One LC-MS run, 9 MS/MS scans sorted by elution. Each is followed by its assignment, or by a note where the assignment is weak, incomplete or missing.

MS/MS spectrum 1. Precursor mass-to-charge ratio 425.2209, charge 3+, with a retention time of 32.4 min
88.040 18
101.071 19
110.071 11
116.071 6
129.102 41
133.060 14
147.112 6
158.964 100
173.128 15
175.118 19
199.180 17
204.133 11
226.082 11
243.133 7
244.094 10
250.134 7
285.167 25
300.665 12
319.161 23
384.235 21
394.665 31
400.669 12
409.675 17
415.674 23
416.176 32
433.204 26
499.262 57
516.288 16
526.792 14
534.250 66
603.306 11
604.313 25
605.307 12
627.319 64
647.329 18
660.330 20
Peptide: RQVDQLTND(+57.02)K 0.75; alternatively anything else 0.25
Measured neutral mass: 1272.641 Da
Interpreted peaks:
88.040 18 imm. D
101.071 19 imm. Q
110.071 11 unknown
116.071 6 unknown
129.102 41 y1-H2O
133.060 14 unknown
147.112 6 y1
158.964 100 unknown
173.128 15 unknown
175.118 19 unknown
199.180 17 unknown
204.133 11 unknown
226.082 11 unknown
243.133 7 unknown
244.094 10 int. DQ
250.134 7 b4++
285.167 25 b2
300.665 12 unknown
319.161 23 y2
384.235 21 b3
394.665 31 unknown
400.669 12 unknown
409.675 17 unknown
415.674 23 unknown
416.176 32 y3-NH3
433.204 26 y3
499.262 57 b4
516.288 16 unknown
526.792 14 unknown
534.250 66 y4
603.306 11 unknown
604.313 25 unknown
605.307 12 unknown
627.319 64 b5
647.329 18 y5
660.330 20 unknown

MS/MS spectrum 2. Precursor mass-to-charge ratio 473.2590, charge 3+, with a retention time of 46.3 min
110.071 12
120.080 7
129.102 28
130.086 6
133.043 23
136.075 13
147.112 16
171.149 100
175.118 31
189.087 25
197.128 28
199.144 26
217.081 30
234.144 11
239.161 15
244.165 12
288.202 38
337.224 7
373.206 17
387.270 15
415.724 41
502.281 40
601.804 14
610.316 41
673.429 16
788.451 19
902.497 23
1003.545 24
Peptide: VVSETNDTK(+57.02)VLR 0.70; alternatively anything else 0.30
Measured neutral mass: 1416.755 Da
Interpreted peaks:
110.071 12 unknown
120.080 7 unknown
129.102 28 unknown
130.086 6 unknown
133.043 23 unknown
136.075 13 unknown
147.112 16 unknown
171.149 100 a2
175.118 31 y1
189.087 25 int. SE-CO
197.128 28 unknown
199.144 26 b2
217.081 30 int. SE
234.144 11 unknown
239.161 15 unknown
244.165 12 unknown
288.202 38 y2
337.224 7 y5++
373.206 17 unknown
387.270 15 y3
415.724 41 unknown
502.281 40 y8++
601.804 14 y10-NH3++
610.316 41 y10++
673.429 16 y5
788.451 19 y6
902.497 23 y7
1003.545 24 y8

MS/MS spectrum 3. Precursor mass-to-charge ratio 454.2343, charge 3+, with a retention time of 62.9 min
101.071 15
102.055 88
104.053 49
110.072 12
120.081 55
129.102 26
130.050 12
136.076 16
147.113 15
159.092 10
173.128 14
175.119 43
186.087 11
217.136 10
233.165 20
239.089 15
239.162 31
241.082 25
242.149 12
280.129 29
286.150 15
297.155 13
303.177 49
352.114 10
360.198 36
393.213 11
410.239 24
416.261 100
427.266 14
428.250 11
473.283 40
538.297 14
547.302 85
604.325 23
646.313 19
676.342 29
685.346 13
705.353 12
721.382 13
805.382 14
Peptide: EK(+57.02)LQEEMLQR 0.50; alternatively E(+57.02)KLQEEMLQR 0.15; alternatively (+57.02)-EKLQEEMLQR 0.05; alternatively anything else 0.30
The doubt is over which residue is modified.
Measured neutral mass: 1359.681 Da
Interpreted peaks for the leading candidate:
101.071 15 imm. Q
102.055 88 a1
104.053 49 imm. M
110.072 12 unknown
120.081 55 unknown
129.102 26 unknown
130.050 12 unknown
136.076 16 unknown
147.113 15 unknown
159.092 10 unknown
173.128 14 unknown
175.119 43 y1
186.087 11 unknown
217.136 10 unknown
233.165 20 unknown
239.089 15 unknown
239.162 31 unknown
241.082 25 unknown
242.149 12 int. LQ
280.129 29 unknown
286.150 15 y2-NH3
297.155 13 b2-H2O
303.177 49 y2
352.114 10 unknown
360.198 36 unknown
393.213 11 unknown
410.239 24 b3-H2O
416.261 100 y3
427.266 14 int. K(+57.02)LQ
428.250 11 b3
473.283 40 unknown
538.297 14 b4-H2O
547.302 85 y4
604.325 23 unknown
646.313 19 unknown
676.342 29 y5
685.346 13 b5
705.353 12 unknown
721.382 13 unknown
805.382 14 y6

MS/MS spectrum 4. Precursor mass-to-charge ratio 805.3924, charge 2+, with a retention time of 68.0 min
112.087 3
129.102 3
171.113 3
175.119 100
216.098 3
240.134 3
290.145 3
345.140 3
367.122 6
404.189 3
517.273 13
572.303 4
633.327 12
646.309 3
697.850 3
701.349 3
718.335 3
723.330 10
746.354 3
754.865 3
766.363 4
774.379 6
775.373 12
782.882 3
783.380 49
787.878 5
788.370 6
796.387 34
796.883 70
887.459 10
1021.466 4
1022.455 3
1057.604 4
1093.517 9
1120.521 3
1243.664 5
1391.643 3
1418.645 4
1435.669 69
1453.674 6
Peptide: TNEKVELQELNDR plus a sodium ion in place of a proton (+21.982 Da), site not determined 0.90
Measured neutral mass: 1608.770 Da
Interpreted peaks:
112.087 3 imm. R-NH3
129.102 3 unknown
171.113 3 unknown
175.119 100 y1
216.098 3 b2
240.134 3 unknown
290.145 3 y2
345.140 3 unknown
367.122 6 b3
404.189 3 y3
517.273 13 y4
572.303 4 unknown
633.327 12 unknown
646.309 3 y5
697.850 3 y11++
701.349 3 unknown
718.335 3 b12++
723.330 10 b6
746.354 3 y12-NH3++
754.865 3 y12++
766.363 4 unknown
774.379 6 y6
775.373 12 unknown
782.882 3 unknown
783.380 49 unknown
787.878 5 unknown
788.370 6 unknown
796.387 34 p-H2O++
796.883 70 p-NH3++
887.459 10 y7
1021.466 4 unknown
1022.455 3 unknown
1057.604 4 unknown
1093.517 9 b9
1120.521 3 unknown
1243.664 5 y10
1391.643 3 unknown
1418.645 4 b12-NH3
1435.669 69 b12
1453.674 6 unknown

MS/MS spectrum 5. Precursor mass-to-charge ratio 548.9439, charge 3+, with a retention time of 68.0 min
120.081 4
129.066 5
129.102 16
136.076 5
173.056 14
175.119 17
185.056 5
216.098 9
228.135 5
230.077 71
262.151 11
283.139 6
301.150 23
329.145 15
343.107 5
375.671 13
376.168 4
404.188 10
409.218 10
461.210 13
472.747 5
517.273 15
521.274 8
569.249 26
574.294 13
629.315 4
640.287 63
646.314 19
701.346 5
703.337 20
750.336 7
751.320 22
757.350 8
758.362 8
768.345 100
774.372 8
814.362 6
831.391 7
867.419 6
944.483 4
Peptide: unidentified
Measured neutral mass: 1643.810 Da

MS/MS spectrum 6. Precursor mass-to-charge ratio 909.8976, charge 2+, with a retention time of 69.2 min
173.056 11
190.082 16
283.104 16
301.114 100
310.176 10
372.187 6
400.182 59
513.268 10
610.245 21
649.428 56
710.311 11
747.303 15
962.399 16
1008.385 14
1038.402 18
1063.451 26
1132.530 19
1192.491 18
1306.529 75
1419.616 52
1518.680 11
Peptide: DGQVINETSQHHD(-18.01)DLE 0.40; alternatively DGQVINETSQHHDD(-18.01)LE 0.40; alternatively DGQVINETSQHHDDLE(-18.01) 0.10
The doubt is over which residue is modified.
Taxon: Homo sapiens
Measured neutral mass: 1817.781 Da
Interpreted peaks for the leading candidate:
173.056 11 b2
190.082 16 unknown
283.104 16 b3-H2O
301.114 100 b3
310.176 10 unknown
372.187 6 a4
400.182 59 b4
513.268 10 b5
610.245 21 y5
649.428 56 unknown
710.311 11 y12++
747.303 15 y6
962.399 16 y8
1008.385 14 unknown
1038.402 18 unknown
1063.451 26 y9
1132.530 19 unknown
1192.491 18 y10
1306.529 75 y11
1419.616 52 y12
1518.680 11 y13

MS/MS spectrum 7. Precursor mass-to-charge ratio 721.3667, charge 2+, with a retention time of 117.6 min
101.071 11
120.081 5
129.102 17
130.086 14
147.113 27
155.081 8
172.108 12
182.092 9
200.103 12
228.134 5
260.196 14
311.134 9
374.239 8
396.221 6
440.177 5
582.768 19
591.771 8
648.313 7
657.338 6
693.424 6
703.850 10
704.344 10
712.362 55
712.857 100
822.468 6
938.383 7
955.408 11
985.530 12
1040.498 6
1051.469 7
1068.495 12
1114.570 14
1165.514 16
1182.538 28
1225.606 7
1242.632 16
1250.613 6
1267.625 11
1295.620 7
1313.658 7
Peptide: QAQEYEALLNIK with a sodium ion in place of a proton (+21.982 Da) (unlocalised) 0.90
Taxon: Homo sapiens
Measured neutral mass: 1440.719 Da
Interpreted peaks:
101.071 11 a1
120.081 5 unknown
129.102 17 y1-H2O
130.086 14 y1-NH3
147.113 27 y1
155.081 8 unknown
172.108 12 a2
182.092 9 b2-H2O
200.103 12 b2
228.134 5 int. LN
260.196 14 y2
311.134 9 b3-NH3
374.239 8 y3
396.221 6 unknown
440.177 5 b4-NH3
582.768 19 unknown
591.771 8 unknown
648.313 7 unknown
657.338 6 y11++
693.424 6 unknown
703.850 10 unknown
704.344 10 unknown
712.362 55 p-H2O++
712.857 100 p-NH3++
822.468 6 y7
938.383 7 b8-NH3
955.408 11 b8
985.530 12 y8
1040.498 6 a9
1051.469 7 b9-NH3
1068.495 12 b9
1114.570 14 y9
1165.514 16 b10-NH3
1182.538 28 b10
1225.606 7 y10-NH3
1242.632 16 y10
1250.613 6 unknown
1267.625 11 a11
1295.620 7 b11
1313.658 7 y11

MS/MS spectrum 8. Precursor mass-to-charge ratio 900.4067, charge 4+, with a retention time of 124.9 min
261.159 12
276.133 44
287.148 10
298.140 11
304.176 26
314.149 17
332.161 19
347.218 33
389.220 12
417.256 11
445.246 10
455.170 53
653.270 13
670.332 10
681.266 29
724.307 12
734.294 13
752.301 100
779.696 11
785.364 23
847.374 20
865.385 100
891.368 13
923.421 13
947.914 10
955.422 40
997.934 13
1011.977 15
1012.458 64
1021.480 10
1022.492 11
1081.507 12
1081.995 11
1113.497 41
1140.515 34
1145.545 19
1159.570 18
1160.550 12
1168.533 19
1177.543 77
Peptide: FRC(+47.98)PEALFQPC(+57.02)FLGMESC(+57.02)GIHETTFNSIMK 0.40; alternatively anything else 0.60
Measured neutral mass: 3597.598 Da
Interpreted peaks:
261.159 12 int. LF
276.133 44 int. FQ
287.148 10 b2-NH3
298.140 11 int. PEA
304.176 26 b2
314.149 17 unknown
332.161 19 int. SIM
347.218 33 unknown
389.220 12 int. LFQ
417.256 11 unknown
445.246 10 unknown
455.170 53 b3
653.270 13 a5
670.332 10 unknown
681.266 29 b5
724.307 12 a6
734.294 13 b6-H2O
752.301 100 b6
779.696 11 unknown
785.364 23 unknown
847.374 20 b7-H2O
865.385 100 b7
891.368 13 unknown
923.421 13 unknown
947.914 10 unknown
955.422 40 unknown
997.934 13 unknown
1011.977 15 unknown
1012.458 64 b8
1021.480 10 unknown
1022.492 11 unknown
1081.507 12 unknown
1081.995 11 unknown
1113.497 41 unknown
1140.515 34 b9
1145.545 19 unknown
1159.570 18 unknown
1160.550 12 unknown
1168.533 19 unknown
1177.543 77 unknown

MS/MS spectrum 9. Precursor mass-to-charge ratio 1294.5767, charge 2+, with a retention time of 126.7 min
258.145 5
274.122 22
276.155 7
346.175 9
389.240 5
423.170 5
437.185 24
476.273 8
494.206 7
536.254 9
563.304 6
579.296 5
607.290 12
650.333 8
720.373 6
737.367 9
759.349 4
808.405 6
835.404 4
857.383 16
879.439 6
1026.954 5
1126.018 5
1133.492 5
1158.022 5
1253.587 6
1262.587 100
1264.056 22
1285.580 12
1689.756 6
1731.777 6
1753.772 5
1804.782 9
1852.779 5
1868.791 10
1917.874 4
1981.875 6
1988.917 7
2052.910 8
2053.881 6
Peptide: LC(+57.02)YVALDFEQEM(+15.99)ATAASSSSLEK + a sodium ion in place of a proton (+21.982 Da) (site open) 0.90
Measured neutral mass: 2587.139 Da
Interpreted peaks:
258.145 5 y2-H2O
274.122 22 b2
276.155 7 y2
346.175 9 unknown
389.240 5 y3
423.170 5 int. C(+57.02)YV
437.185 24 b3
476.273 8 y4
494.206 7 int. C(+57.02)YVA
536.254 9 b4
563.304 6 y5
579.296 5 a5
607.290 12 b5
650.333 8 y6
720.373 6 b6
737.367 9 y7
759.349 4 unknown
808.405 6 y8
835.404 4 b7
857.383 16 unknown
879.439 6 y9
1026.954 5 y19++
1126.018 5 y21-CH4SO++
1133.492 5 unknown
1158.022 5 y21++
1253.587 6 unknown
1262.587 100 p-CH4SO++
1264.056 22 unknown
1285.580 12 p-H2O++
1689.756 6 y16-CH4SO
1731.777 6 unknown
1753.772 5 y16
1804.782 9 y17-CH4SO
1852.779 5 unknown
1868.791 10 y17
1917.874 4 y18-CH4SO
1981.875 6 y18
1988.917 7 y19-CH4SO
2052.910 8 y19
2053.881 6 unknown

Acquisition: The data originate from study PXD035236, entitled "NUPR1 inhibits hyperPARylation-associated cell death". The sample originates from Homo sapiens. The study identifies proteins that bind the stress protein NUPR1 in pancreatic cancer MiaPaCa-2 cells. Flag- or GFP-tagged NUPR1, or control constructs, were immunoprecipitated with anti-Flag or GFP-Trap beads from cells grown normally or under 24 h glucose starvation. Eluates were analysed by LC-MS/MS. Digestion of the proteins employed trypsin. Fragmentation was carried out by HCD, with Q Exactive Plus as the instrument.